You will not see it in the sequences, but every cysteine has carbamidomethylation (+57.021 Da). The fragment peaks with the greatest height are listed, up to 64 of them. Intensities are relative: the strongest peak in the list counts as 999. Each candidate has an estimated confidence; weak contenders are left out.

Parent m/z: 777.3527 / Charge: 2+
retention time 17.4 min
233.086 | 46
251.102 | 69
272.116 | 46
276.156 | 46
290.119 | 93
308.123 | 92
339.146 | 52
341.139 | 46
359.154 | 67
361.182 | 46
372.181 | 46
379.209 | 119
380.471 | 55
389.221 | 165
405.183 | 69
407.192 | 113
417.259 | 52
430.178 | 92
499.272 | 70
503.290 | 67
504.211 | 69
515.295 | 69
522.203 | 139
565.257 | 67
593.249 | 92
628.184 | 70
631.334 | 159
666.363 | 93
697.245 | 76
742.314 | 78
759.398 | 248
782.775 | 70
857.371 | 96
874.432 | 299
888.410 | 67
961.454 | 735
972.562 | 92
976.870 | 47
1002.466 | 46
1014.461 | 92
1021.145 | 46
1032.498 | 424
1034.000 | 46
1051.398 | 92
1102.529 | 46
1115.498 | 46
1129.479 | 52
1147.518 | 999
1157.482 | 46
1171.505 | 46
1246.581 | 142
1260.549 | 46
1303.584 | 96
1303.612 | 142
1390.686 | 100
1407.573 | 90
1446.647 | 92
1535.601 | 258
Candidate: YSGVDASDQQNLEK, near certain
Mods: none | Chemical formula: C64H100N18O27 | Mass error: -6.2 ppm | Bonds covered: 12 of 13 | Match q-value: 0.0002 | Residues the ladder does not order: N11-L12
Assignments: 276.156 y2, 503.290 y4, 631.334 y5, 759.398 y6, 874.432 y7, 961.454 y8, 1032.498 y9, 1147.518 y10, 1246.581 y11, 1303.612 y12, 1390.686 y13, 251.102 b2, 308.123 b3, 407.192 b4, 522.203 b5, 593.249 b6, 1051.398 b10, 1407.573 b13, 857.371 y7-NH3, 1014.461 y9-H2O, 1129.479 y10-H2O, 565.257 y10-H2O²⁺, 233.086 b2-H2O, 290.119 b3-H2O, 504.211 b5-H2O, 1260.549 b12-H2O, 359.154 SGVD internal

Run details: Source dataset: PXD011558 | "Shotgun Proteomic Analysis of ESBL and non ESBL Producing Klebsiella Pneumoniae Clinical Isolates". The sample is from Klebsiella pneumoniae subsp. pneumoniae KP5-1. The protease here was trypsin. These spectra were measured on TripleTOF 5600.